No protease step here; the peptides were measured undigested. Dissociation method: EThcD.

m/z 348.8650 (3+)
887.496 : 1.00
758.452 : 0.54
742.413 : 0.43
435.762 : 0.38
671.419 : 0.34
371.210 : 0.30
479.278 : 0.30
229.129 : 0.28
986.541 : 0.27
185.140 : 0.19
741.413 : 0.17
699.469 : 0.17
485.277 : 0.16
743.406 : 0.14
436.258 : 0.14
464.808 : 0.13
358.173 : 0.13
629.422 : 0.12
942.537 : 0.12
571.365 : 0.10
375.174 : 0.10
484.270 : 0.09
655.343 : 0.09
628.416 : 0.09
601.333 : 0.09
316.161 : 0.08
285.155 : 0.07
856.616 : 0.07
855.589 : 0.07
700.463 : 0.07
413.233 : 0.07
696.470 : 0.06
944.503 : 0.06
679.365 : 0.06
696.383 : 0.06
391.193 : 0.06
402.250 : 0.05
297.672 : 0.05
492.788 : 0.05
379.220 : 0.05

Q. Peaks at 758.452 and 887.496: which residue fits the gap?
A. The peaks are 129.044 apart, matching glutamate (E) with residue mass 129.043.

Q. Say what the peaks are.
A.
375.17: z3
379.22: y6^2
391.19: y3
435.76: y7^2
479.28: y8^2
601.33: y5
671.42: c6
758.45: c7
887.50: c8
942.54: z8+H

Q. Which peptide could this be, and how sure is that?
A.
1. SSIRPISER (prob. 99%)

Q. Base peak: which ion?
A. At m/z 887.496: c8, corresponding to the first 8 residues (SSIRPISE), charge 1+.